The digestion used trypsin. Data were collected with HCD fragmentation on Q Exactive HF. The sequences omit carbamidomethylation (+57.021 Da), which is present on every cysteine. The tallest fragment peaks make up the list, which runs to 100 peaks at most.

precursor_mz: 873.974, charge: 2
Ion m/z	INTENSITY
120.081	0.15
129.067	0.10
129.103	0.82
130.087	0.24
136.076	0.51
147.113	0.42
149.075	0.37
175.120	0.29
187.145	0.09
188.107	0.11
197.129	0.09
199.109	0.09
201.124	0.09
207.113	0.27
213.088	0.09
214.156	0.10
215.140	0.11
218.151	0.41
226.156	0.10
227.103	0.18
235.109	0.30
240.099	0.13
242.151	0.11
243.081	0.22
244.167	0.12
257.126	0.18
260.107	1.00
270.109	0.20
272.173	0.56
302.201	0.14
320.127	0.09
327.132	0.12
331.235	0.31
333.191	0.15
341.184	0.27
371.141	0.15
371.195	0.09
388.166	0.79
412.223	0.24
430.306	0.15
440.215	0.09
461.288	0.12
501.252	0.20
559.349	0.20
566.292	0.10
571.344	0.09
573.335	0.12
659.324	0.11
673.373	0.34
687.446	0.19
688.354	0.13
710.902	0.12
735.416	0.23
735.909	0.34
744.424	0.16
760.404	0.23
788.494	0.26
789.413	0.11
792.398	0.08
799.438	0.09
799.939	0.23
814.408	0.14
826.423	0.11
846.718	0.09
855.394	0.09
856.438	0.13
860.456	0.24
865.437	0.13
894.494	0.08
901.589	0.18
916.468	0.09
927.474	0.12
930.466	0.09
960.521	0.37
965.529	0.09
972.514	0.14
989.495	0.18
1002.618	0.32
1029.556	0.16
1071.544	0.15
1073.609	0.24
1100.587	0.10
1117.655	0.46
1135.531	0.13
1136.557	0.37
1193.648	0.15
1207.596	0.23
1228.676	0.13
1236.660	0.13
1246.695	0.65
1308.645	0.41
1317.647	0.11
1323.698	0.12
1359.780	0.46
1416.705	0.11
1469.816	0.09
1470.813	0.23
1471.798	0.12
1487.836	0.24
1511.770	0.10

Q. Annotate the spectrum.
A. y1 +K = 147.113, y2 +A = 218.151, y3 +L = 331.235, y4 +V = 430.306, y5 +E = 559.349, y6 +K = 687.446, y7 +T = 788.494, y8 +L = 901.589, y9 +T = 1002.618, y10 +D = 1117.655, y11 +E = 1246.695, y12 +L = 1359.780, y13 +Q = 1487.836, y13^2 = 744.424, b2 +MQ = 260.107, b3 +Q = 388.166, b4 +L = 501.252, b11 = 1317.647, b11^2 = 659.324, b12 +V = 1416.705, y1-H2O = 129.103, y1-NH3 = 130.087, y2-NH3 = 201.124, y11-H2O = 1228.676, y13-H2O = 1469.816, y13-NH3 = 1470.813, y13-H2O^2 = 735.416, y13-NH3^2 = 735.909, y14-H2O^2 = 799.438, y14-NH3^2 = 799.939, b2-NH3 = 243.081, b3-NH3 = 371.141, b13-H2O = 1511.770, b14-NH3^2 = 792.398, int(TL-CO) = 187.145, int(TL-H2O) = 197.129, int(QL-CO) = 214.156, int(TL) = 215.140, int(QL) = 242.151, int(QQ) = 257.126, int(QLE) = 371.195

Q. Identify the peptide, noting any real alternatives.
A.
#1 MQQLEDTLTKEVLAK, confident, 99%
Probably co-isolated: YVASSYLSLSPDKWK (2+), giving y2 = 333.191, y3 = 461.288, y5 = 673.373, y6 = 760.404, y8 = 960.521, b10 = 1071.544, y9 = 1073.609, y10 = 1236.660, y11 = 1323.698